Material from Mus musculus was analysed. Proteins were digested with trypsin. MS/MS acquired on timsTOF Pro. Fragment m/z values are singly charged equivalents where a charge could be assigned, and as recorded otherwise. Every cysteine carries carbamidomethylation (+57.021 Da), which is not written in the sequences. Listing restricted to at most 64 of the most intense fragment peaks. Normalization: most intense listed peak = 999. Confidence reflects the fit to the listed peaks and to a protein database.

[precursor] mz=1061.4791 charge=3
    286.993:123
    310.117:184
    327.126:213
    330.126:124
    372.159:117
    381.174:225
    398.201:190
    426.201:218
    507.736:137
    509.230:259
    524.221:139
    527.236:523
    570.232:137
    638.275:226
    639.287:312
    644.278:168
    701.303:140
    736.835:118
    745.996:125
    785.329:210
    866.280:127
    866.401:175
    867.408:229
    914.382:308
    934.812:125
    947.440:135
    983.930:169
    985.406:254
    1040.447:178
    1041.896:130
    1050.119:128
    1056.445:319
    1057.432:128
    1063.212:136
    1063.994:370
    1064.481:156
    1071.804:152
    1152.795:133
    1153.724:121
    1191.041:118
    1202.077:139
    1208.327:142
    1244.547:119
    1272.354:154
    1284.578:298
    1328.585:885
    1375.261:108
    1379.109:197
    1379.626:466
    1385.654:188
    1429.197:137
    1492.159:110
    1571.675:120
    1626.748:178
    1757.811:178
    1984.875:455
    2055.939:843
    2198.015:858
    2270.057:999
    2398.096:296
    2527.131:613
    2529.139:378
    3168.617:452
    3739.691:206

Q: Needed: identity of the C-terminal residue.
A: Arginine, written R.

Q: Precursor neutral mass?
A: 3181.415 Da, found by subtracting 1.00728 from the m/z and multiplying the difference by 3.

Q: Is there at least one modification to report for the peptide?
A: Yes, it has cyclisation to pyroglutamate on the N-terminus.

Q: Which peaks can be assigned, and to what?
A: 866.401 [y7], 1284.578 [y11], 1385.654 [y12], 736.835 [y13++], 1626.748 [y15], 1984.875 [y18], 2055.939 [y19], 1063.994 [y20++], 2198.015 [y21], 2398.096 [y23], 2527.131 [y24], 1328.585 [y25++], 1379.109 [y26++], 327.126 [b3], 426.201 [b4], 527.236 [b5], 785.329 [b7], 914.382 [b8], 985.406 [b9], 1056.445 [b10], 983.930 [y18-H2O++], 1191.041 [y23-NH3++], 509.230 [b5-H2O], 638.275 [b6-H2O], 398.201 [a4], 330.126 [internal-EEA]

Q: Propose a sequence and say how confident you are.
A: [Gln->pyro-Glu]-QSQVTEEEAAAAQTEGPSTPSSFPAQEEHR - 99%

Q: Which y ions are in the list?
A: y7, y11, y12, y13, y15, y18, y19, y20, y21, y23, y24, y25 and y26.

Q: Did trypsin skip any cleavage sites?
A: The peptide contains none.

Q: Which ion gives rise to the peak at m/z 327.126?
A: The signal at m/z 327.126 is annotated b3: the first 3 residues (QSQ), charge 1+.

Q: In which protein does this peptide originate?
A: A-kinase anchor protein 12 (Akap12, Q9WTQ5), residues 1173 to 1202.